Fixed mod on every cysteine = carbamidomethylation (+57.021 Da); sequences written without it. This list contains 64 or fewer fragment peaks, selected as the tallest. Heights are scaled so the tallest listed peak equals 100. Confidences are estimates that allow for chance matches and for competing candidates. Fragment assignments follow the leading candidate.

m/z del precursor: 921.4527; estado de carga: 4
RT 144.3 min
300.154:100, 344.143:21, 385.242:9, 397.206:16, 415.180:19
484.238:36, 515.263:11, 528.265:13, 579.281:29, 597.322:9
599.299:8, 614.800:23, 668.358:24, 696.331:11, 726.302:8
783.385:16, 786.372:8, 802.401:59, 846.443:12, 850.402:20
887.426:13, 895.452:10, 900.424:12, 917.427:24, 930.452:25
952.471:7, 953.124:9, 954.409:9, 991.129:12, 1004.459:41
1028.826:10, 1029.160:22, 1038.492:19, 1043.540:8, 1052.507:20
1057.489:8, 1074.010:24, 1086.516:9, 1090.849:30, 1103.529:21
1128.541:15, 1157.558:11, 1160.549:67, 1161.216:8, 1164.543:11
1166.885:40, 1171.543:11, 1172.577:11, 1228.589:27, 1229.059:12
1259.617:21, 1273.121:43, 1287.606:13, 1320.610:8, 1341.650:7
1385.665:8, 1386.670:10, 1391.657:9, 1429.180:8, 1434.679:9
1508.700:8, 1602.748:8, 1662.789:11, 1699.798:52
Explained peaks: 397.206 [y3], 484.238 [y4], 597.322 [y5], 668.358 [y6], 783.385 [y7], 930.452 [y8], 1043.540 [y9], 1172.577 [y10], 1287.606 [y11], 1386.670 [y12], 1602.748 [y14], 1699.798 [y15], 850.402 [y15++], 1103.529 [y20++], 1273.121 [y23++], 1341.650 [y24++], 991.129 [y27+++], 1028.826 [y28+++], 1052.507 [y29+++], 1090.849 [y30+++], 1128.541 [y31+++], 1166.885 [y32+++], 300.154 [b3], 528.265 [b5], 599.299 [b6], 895.452 [b17++], 1320.610 [b25++], 344.143 [int. DLD], 415.180 [int. DLDA], 1029.160 [y28+++ M+1]
Candidate: ALDLDALDSSHPIEVNVGHPSEVDEIFDAISYSK
Certainty: very strong, 99%
Also possible: -
PTMs: none; Molecular formula: C162H248N40O58; Error: +3.5 ppm; Bond coverage: 22 of 33; From protein: Aminopeptidase (NPEPPS, A0A671TTU8); Organism: Sparus aurata; Stretches of unproven order: A1-L2, D8-S10, P12-E14, V15-V17, G18-H19, S21-E22, Y32-K34

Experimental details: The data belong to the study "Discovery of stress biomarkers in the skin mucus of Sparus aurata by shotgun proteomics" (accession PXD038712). The sample was sourced from Sparus aurata. Conditions of this sample: material: skin mucus; treatment: hypoxia. Protease: trypsin. The instrument used was Q Exactive.